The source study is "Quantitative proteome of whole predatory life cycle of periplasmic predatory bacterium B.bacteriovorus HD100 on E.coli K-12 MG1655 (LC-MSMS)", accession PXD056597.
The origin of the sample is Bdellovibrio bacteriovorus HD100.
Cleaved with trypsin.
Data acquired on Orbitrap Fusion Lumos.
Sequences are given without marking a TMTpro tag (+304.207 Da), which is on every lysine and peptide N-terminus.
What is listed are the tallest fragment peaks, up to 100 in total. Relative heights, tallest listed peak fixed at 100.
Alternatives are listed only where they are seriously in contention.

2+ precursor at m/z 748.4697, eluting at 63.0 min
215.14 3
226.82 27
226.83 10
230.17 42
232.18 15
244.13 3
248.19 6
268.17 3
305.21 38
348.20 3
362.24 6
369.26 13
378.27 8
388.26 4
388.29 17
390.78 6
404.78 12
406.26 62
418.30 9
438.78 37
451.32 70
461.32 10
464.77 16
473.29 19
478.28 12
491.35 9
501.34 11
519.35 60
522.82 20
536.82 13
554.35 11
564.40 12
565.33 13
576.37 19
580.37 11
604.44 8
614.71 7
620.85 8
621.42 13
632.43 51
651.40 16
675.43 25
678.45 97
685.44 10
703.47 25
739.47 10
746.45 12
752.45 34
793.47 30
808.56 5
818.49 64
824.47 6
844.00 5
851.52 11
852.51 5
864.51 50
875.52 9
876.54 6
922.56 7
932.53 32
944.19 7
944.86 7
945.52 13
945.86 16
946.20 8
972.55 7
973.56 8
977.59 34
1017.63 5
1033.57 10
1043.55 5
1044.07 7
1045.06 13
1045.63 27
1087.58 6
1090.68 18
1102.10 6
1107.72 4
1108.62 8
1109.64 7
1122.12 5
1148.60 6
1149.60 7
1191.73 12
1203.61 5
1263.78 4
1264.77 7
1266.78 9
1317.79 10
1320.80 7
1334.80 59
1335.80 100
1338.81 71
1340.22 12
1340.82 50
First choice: TIIADGGIK
Assignment confidence: almost certain
Modifications: only the fixed ones; Elemental formula: C55[13C]14H120N12[15N]4O19; Calculated mass: 1494.9267 Da; Precursor mass error: -1.2 ppm; Matched intensity: 42%; Cleavages seen: 8 of 8; Protein match: Inosine-5'-monophosphate dehydrogenase (guaB, Q6MLD1); Residues: 332-340; Protein's organism: Bdellovibrio bacteriovorus; Precursor neutral mass: 1494.925 Da
Peak assignments: [(678.45, "y4"), (451.32, "y1"), (818.49, "b5"), (406.26, "b1"), (519.35, "b2"), (632.43, "b3"), (864.51, "y6"), (305.21, "whole tag"), (977.59, "y7"), (932.53, "b7"), (793.47, "y5"), (1045.63, "b8"), (703.47, "b4"), (1090.68, "y8"), (621.42, "y3"), (564.40, "y2"), (501.34, "b2-H2O"), (739.47, "precursor-H2O^2"), (875.52, "b6"), (491.35, "a2"), (378.27, "a1"), (604.44, "a3"), (1017.63, "a8")]